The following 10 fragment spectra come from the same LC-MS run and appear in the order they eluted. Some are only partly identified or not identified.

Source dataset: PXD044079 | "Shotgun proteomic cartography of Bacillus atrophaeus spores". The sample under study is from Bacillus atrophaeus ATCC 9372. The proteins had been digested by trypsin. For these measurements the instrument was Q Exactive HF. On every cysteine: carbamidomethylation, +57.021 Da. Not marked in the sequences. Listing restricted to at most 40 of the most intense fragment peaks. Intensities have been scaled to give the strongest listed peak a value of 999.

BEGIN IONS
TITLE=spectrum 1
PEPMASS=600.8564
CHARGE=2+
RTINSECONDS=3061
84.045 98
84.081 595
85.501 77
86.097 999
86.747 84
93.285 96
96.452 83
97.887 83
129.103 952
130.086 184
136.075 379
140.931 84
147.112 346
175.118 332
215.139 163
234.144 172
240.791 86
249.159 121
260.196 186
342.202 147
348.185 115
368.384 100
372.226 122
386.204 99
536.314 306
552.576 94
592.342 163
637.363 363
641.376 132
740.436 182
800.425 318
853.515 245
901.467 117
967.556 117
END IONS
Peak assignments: immonium K-NH3 (84.081), immonium L/I (86.097), y1-H2O (129.103), y1-NH3 (130.086), y1 (147.112), y2 (234.144), y3 (348.185), int(TLNG) (386.204), prec-NH3^2+ (592.342), b6 (641.376), b7 (740.436), b8 (853.515), b9 (967.556)
Candidate peptides:
- RVTLNGVLNSK (firm, 99%)

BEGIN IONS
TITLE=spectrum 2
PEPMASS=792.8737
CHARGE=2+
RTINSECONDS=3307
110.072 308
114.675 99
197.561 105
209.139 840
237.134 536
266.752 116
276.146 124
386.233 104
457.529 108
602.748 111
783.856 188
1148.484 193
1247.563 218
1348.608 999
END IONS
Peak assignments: immonium H (110.072), a2 (209.139), b2 (237.134), prec-H2O^2+ (783.856), y9 (1148.484), y10 (1247.563), y11 (1348.608)
Candidate peptides:
- HVTVNWQDDEVSR (good, 90%)

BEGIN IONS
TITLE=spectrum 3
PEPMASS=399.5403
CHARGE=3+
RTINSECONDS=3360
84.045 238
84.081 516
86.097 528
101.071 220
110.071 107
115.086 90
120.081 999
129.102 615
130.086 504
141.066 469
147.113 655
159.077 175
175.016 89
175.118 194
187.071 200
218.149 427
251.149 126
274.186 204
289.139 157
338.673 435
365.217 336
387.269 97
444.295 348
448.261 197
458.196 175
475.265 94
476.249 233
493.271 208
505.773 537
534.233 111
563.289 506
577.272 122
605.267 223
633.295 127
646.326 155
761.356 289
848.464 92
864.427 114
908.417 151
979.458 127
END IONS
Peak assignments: immonium Q-NH3 (84.045), immonium K-NH3 (84.081), immonium Q (101.071), immonium F (120.081), y1-H2O (129.102), y1-NH3 (130.086), y1 (147.113), a2 (159.077), b2 (187.071), y2 (218.149), y3 (365.217), y7^2+ (448.261), b4 (458.196), y4-H2O (475.265), y4-NH3 (476.249), y4 (493.271), y8^2+ (505.773), int(DDRF) (534.233), y9^2+ (563.289), a5 (577.272), b5 (605.267), b8 (979.458)
Candidate peptides:
- ADDRFVQFAK (firm, 99%)

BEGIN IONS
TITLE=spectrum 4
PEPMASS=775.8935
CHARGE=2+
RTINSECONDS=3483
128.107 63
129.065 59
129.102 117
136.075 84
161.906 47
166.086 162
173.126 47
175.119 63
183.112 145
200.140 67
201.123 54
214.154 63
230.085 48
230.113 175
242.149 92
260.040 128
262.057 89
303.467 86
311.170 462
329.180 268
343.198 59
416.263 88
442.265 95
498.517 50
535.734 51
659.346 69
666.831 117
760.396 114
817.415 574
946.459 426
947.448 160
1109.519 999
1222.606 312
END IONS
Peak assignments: immonium Y (136.075), a2 (173.126), y1 (175.119), b2-H2O (183.112), b2 (201.123), int(QI-CO) (214.154), int(TQ) (230.113), int(QI) (242.149), b3-H2O (311.170), b3 (329.180), int(TQI) (343.198), y3 (416.263), b4 (442.265), y5 (659.346), y11-H2O^2+ (666.831), y6 (760.396), y7 (817.415), y8 (946.459), y9 (1109.519), y10 (1222.606)
Candidate peptides:
- VTQIYEGTNEIQR (firm, 99%)

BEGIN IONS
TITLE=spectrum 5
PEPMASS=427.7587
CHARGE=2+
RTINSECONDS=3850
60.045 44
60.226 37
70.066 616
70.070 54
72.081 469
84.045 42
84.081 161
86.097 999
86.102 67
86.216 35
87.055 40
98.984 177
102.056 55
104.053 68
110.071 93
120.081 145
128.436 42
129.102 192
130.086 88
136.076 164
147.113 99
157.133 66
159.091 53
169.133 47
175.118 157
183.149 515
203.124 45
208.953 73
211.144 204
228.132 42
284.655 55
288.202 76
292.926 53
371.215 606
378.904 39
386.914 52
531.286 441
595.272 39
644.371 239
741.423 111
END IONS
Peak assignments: immonium P (70.066), immonium E-H2O (84.045), immonium L/I (86.097), immonium N (87.055), immonium E (102.056), y1 (175.118), a2 (183.149), b2 (211.144), int(IN) (228.132), y6^2+ (371.215), y4 (531.286), y5 (644.371), y6 (741.423)
Candidate peptides:
- LPINIER (good, 95%)

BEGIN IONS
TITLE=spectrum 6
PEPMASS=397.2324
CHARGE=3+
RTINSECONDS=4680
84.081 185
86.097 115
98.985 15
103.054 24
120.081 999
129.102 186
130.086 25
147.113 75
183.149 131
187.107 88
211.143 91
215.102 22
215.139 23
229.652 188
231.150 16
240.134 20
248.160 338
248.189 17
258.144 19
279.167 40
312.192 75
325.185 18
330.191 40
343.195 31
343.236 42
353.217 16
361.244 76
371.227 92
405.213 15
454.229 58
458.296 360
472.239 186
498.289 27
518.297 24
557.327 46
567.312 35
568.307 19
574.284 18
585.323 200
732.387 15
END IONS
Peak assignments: immonium K-NH3 (84.081), immonium L/I (86.097), immonium F (120.081), y1-H2O (129.102), y1-NH3 (130.086), y1 (147.113), int(PI-CO) (183.149), a2 (187.107), int(PI) (211.143), b2 (215.102), int(IT) (215.139), y4^2+ (229.652), int(KE-H2O) (240.134), y2 (248.160), int(KE) (258.144), int(PIT) (312.192), b3-H2O (325.185), b3 (343.195), y3-H2O (343.236), int(KEI-H2O) (353.217), y3 (361.244), int(KEI) (371.227), b4-H2O (454.229), y4 (458.296), b4 (472.239), int(KEIF) (518.297), a5 (557.327), b5-H2O (567.312), b5 (585.323), b6 (732.387)
Candidate peptides:
- DVKEIFPITK (firm, 99%)

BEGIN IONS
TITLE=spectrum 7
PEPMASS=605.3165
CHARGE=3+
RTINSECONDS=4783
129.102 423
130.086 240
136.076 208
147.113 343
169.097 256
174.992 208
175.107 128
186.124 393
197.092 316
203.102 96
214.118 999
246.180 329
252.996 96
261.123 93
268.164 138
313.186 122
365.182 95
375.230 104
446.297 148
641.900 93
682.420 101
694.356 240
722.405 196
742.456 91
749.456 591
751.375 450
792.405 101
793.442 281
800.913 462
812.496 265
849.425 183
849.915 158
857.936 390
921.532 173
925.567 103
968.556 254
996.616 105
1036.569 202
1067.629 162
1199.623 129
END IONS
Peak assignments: y1-H2O (129.102), y1-NH3 (130.086), immonium Y (136.076), y1 (147.113), a2 (186.124), b2-NH3 (197.092), b2 (214.118), y2 (246.180), b3 (313.186), y4 (446.297), y12^2+ (694.356), y6 (722.405), y13^2+ (751.375), y14-NH3^2+ (792.405), y7 (793.442), y14^2+ (800.913), y15-NH3^2+ (849.425), y15^2+ (857.936), y8 (921.532), y9 (1036.569), y10 (1199.623)
Candidate peptides:
- VNVNSTYDKAFETVVK (firm, 99%)

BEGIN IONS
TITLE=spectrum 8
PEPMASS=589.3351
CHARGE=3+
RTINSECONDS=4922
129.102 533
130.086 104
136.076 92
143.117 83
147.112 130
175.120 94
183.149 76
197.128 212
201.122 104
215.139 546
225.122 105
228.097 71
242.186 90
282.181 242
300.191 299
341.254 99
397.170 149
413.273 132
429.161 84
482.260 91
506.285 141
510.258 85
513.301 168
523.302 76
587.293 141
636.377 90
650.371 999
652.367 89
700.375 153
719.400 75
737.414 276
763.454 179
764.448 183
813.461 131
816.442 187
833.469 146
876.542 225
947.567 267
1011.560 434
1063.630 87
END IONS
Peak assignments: y1-H2O (129.102), y1-NH3 (130.086), y1 (147.112), a2 (215.139), b2-H2O (225.122), int(IKV) (341.254), b4-H2O (397.170), y9^2+ (506.285), b5-H2O (510.258), y5 (587.293), y6-CH4SO (636.377), y6 (700.375), b7-H2O (737.414), y7 (813.461), y9-CH4SO (947.567), y9 (1011.560)
Candidate peptides:
- ELGDIKVPTLIM[Oxidation]HGVK (good, 90%)
Probably mixed in: ISVLIPQLHR (2+, m/z 588.37): y1 (175.120), b2 (201.122), b3 (300.191), b4 (413.273), y5 (650.371), y6 (763.454), y7 (876.542)

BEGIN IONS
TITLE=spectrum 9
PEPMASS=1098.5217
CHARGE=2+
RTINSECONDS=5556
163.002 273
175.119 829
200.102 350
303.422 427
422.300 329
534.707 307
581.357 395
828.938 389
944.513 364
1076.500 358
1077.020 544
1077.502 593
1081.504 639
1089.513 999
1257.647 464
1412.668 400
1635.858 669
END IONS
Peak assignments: y1 (175.119), b2 (200.102), y5-NH3 (581.357), y8 (944.513), prec-H2O^2+ (1089.513)
Candidate peptides:
- AQASMMTMASLEMTNPAVRR (tentative, 60%)
- anything else (tentative, 40%)

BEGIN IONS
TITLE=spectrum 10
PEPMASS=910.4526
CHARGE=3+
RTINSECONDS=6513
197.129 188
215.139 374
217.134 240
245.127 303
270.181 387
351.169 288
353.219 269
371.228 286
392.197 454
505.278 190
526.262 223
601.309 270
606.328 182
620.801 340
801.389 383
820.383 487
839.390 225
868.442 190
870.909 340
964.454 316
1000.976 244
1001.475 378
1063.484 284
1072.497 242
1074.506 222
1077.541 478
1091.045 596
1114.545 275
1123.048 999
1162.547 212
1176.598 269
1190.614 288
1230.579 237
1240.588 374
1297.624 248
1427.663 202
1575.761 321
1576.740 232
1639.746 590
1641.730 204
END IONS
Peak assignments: int(IT-H2O) (197.129), int(IT) (215.139), int(PF-CO) (217.134), int(PF) (245.127), b3 (270.181), y3 (351.169), b4-H2O (353.219), b4 (371.228), y7-H2O^2+ (392.197), int(PFFL) (505.278), y5 (601.309), int(PFFLT) (606.328), y7 (801.389), y14^2+ (820.383), y15^2+ (870.909), y17^2+ (1000.976), y17^2+ isotope (1001.475), y9 (1063.484), y18^2+ (1074.506), y19^2+ (1123.048), y10 (1162.547), y21^2+ (1230.579), y12 (1427.663), y14 (1639.746)
Candidate peptides:
- GVITNPFFLTPDHQVFDAEHLM[Oxidation]GK (firm, 99%)